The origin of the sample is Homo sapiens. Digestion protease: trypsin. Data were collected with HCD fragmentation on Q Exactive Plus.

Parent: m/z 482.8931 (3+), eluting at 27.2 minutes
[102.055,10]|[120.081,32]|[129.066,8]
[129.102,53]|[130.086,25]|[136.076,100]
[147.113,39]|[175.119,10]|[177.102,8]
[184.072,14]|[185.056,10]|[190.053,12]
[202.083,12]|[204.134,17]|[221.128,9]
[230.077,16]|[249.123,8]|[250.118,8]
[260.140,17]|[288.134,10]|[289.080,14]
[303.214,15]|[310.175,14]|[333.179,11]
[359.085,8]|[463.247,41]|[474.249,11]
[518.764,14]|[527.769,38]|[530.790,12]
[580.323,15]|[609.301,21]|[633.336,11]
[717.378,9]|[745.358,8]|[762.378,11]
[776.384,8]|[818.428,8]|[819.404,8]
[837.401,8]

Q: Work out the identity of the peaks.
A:
102.055 E immonium
129.102 y1-H2O
130.086 y1-NH3
136.076 Y immonium
147.113 y1
202.083 a2
230.077 b2
310.175 y2
463.247 y7^2
518.764 y8-H2O^2
527.769 y8^2
609.301 y9^2

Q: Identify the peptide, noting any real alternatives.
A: NDYEARPQYYK
P(correct): 99%

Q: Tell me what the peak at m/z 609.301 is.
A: Assignment for m/z 609.301: y9^2, i.e. the last 9 residues (YEARPQYYK), charge 2+.